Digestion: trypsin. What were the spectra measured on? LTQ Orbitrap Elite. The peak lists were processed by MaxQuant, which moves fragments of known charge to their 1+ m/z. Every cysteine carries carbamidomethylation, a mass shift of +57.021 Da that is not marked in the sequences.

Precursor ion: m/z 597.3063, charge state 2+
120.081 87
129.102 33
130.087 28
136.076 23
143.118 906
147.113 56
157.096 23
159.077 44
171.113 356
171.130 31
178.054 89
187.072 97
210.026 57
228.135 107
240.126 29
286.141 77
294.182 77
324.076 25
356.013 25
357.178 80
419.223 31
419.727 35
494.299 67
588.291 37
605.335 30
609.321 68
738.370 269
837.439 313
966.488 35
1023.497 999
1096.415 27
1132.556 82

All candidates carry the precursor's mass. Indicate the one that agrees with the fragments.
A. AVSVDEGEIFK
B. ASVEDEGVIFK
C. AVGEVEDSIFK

The answer is C, AVGEVEDSIFK.

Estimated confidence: secure, 99%
Explained peaks: 147.11: y1+ +K, 294.18: y2+ +F, 494.30: y4+ +SI, 609.32: y5+ +D, 738.37: y6+ +E, 837.44: y7+ +V, 419.22: y7++, 966.49: y8+ +E, 1023.50: y9+ +G, 171.11: b2+ +AV, 228.14: b3+ +G, 357.18: b4+ +E, 129.10: y1-H2O+, 130.09: y1-NH3+, 143.12: a2+, 157.10: internal-VG, 159.08: internal-GE-CO, 187.07: internal-GE, 286.14: internal-VGE, 120.08: immonium F